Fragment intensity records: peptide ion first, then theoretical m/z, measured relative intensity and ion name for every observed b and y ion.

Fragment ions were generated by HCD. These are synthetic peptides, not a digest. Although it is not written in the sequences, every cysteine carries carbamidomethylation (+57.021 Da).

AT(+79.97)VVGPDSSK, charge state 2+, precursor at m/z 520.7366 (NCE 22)
(147.11 5) <y1> / (253.06 15) <b2> / (321.18 8) <y3> / (352.13 8) <b3> / (394.71 5) <y8²⁺> / (451.20 27) <b4> / (533.26 21) <y5> / (590.28 100) <y6> / (689.35 78) <y7> / (788.41 25) <y8>

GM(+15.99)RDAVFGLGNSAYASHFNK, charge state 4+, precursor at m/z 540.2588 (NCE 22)
(147.11 2) <y1> / (261.16 2) <y2> / (274.12 4) <b5²⁺> / (323.65 16) <b6²⁺> / (397.19 15) <b7²⁺> / (408.22 2) <y3> / (425.70 9) <b8²⁺> / (433.71 2) <y7²⁺> / (436.88 8) <y12³⁺> / (455.89 7) <y13³⁺>
(469.23 7) <y8²⁺> / (482.24 16) <b9²⁺> / (504.91 63) <y14³⁺> / (510.75 2) <b10²⁺> / (512.75 10) <y9²⁺> / (545.28 1) <y4> / (547.23 14) <b5> / (569.77 14) <y10²⁺> / (598.28 92) <y11²⁺> / (611.29 2) <b12²⁺>
(632.32 6) <y5> / (646.30 59) <b6> / (646.81 2) <b13²⁺> / (654.82 28) <y12²⁺> / (683.33 100) <y13²⁺> / (703.35 9) <y6> / (756.87 66) <y14²⁺> / (793.37 11) <b7> / (806.40 1) <y15²⁺> / (850.39 13) <b8>
(866.42 7) <y7> / (937.45 3) <y8> / (1024.48 1) <y9>

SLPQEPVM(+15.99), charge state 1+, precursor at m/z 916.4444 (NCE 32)
(166.05 25) <y1> / (201.12 2) <b2> / (265.12 18) <y2> / (298.18 6) <b3> / (362.17 100) <y3> / (426.23 1) <b4> / (491.22 10) <y4> / (555.28 3) <b5> / (652.33 7) <b6> / (716.33 34) <y6>

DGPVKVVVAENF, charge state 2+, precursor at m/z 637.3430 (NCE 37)
(166.09 71) <y1> / (173.06 3) <b2> / (270.11 32) <b3> / (280.13 48) <y2> / (348.21 3) <b7²⁺> / (369.18 47) <b4> / (397.74 4) <b8²⁺> / (409.17 1) <y3> / (480.21 2) <y4> / (497.27 22) <b5>
(551.32 1) <y10²⁺> / (596.34 83) <b6> / (695.41 100) <b7> / (794.48 59) <b8> / (865.51 32) <b9> / (994.56 13) <b10> / (1108.60 2) <b11>

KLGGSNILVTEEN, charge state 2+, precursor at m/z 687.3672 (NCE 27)
(133.06 43) <y1> / (242.19 2) <b2> / (262.10 39) <y2> / (335.70 1) <b7²⁺> / (391.15 11) <y3> / (392.24 8) <b8²⁺> / (441.77 7) <b9²⁺> / (443.26 3) <b5> / (492.19 42) <y4> / (492.30 7) <b10²⁺>
(556.82 3) <b11²⁺> / (557.30 5) <b6> / (591.26 11) <y5> / (621.34 5) <b12²⁺> / (670.39 31) <b7> / (704.35 8) <y6> / (783.47 41) <b8> / (882.54 100) <b9> / (983.59 22) <b10> / (1112.63 26) <b11>
(1241.67 15) <b12>

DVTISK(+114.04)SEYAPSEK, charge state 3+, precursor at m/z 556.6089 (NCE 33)
(147.11 7) <y1> / (215.10 37) <b2> / (230.62 3) <y4²⁺> / (276.16 7) <y2> / (316.15 13) <b3> / (363.19 12) <y3> / (429.23 2) <b4> / (460.24 100) <y4> / (531.28 33) <y5> / (576.78 6) <y9²⁺>
(620.30 25) <y10²⁺> / (676.84 4) <y11²⁺> / (694.34 34) <y6> / (727.36 5) <y12²⁺> / (823.38 18) <y7> / (910.42 64) <y8> / (1152.55 8) <y9> / (1239.59 26) <y10>

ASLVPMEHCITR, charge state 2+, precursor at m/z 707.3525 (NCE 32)
(159.08 2) <b2> / (175.12 2) <y1> / (272.16 17) <b3> / (276.17 2) <y2> / (371.23 4) <b4> / (389.25 1) <y3> / (408.20 1) <y6²⁺> / (473.72 4) <y7²⁺> / (513.23 2) <b9²⁺> / (522.24 55) <y8²⁺>
(549.28 4) <y4> / (571.78 5) <y9²⁺> / (686.34 10) <y5> / (815.38 8) <y6> / (946.42 6) <y7> / (1043.48 100) <y8> / (1142.54 4) <y9>

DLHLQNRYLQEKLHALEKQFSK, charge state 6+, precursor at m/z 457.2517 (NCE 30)
(147.11 100) <y1> / (229.12 28) <b2> / (234.14 56) <y2> / (240.13 50) <b4²⁺> / (255.14 17) <y4²⁺> / (317.52 22) <y8³⁺> / (319.19 6) <y5²⁺> / (347.51 11) <b8³⁺> / (363.20 22) <y9³⁺> / (366.18 61) <b3>
(381.21 72) <y3> / (383.71 33) <y6²⁺> / (439.24 67) <b7²⁺> / (440.25 78) <y7²⁺> / (443.59 22) <y11³⁺> / (475.77 39) <y8²⁺> / (479.26 22) <b4> / (486.61 22) <y12³⁺> / (509.27 28) <y4> / (520.77 61) <b8²⁺>
(529.29 28) <y13³⁺> / (544.30 44) <y9²⁺> / (577.31 44) <b9²⁺> / (596.99 56) <b14³⁺> / (600.84 28) <y10²⁺> / (607.32 17) <b5> / (620.67 17) <b15³⁺> / (621.34 17) <y15³⁺> / (637.37 28) <y5> / (658.36 22) <b16³⁺>
(701.38 17) <b17³⁺> / (766.41 22) <y6>